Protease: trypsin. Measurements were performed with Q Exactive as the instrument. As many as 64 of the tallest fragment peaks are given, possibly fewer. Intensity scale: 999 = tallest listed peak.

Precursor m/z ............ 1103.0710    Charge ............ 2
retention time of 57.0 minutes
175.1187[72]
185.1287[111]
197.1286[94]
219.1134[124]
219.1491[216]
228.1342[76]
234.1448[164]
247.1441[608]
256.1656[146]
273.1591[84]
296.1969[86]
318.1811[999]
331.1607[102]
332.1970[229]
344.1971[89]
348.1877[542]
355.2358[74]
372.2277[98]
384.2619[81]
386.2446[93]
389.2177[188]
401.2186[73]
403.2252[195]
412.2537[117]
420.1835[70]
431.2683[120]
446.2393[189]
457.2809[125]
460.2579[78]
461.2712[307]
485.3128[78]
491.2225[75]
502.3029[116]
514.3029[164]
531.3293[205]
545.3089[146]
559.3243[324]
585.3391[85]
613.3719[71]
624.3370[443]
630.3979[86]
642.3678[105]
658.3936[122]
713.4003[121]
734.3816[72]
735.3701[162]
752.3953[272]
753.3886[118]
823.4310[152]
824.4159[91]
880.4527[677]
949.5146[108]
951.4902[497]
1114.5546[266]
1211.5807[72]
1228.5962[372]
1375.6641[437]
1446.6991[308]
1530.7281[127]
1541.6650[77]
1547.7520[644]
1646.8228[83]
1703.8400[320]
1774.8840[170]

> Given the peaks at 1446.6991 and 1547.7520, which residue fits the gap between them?
The observed gap, 101.0529, agrees with the residue mass of threonine (T), 101.0477.

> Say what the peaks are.
185.1287 → int(AL)
219.1134 → int(FA)
219.1491 → a2
228.1342 → int(IN)
234.1448 → y2
247.1441 → b2
256.1656 → int(ALA)
318.1811 → b3
331.1607 → y3-NH3
332.1970 → int(FAL)
348.1877 → y3
431.2683 → b4
461.2712 → y4
502.3029 → b5
531.3293 → a6
559.3243 → b6
624.3370 → y5
630.3979 → a7
658.3936 → b7
734.3816 → y6-H2O
735.3701 → y6-NH3
752.3953 → y6
823.4310 → y7
880.4527 → y8
951.4902 → y9
1114.5546 → y10
1211.5807 → y11-NH3
1228.5962 → y11
1375.6641 → y12
1446.6991 → y13
1530.7281 → y14-NH3
1547.7520 → y14
1646.8228 → y15
1703.8400 → y16
1774.8840 → y17

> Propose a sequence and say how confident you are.
- VFALAGVTAFNYAGAQYINSK, 99%

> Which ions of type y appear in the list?
y2, y3, y4, y5, y6, y7, y8, y9, y10, y11, y12, y13, y14, y15, y16 and y17.

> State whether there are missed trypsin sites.
None were missed.

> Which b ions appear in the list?
b2, b3, b4, b5, b6 and b7.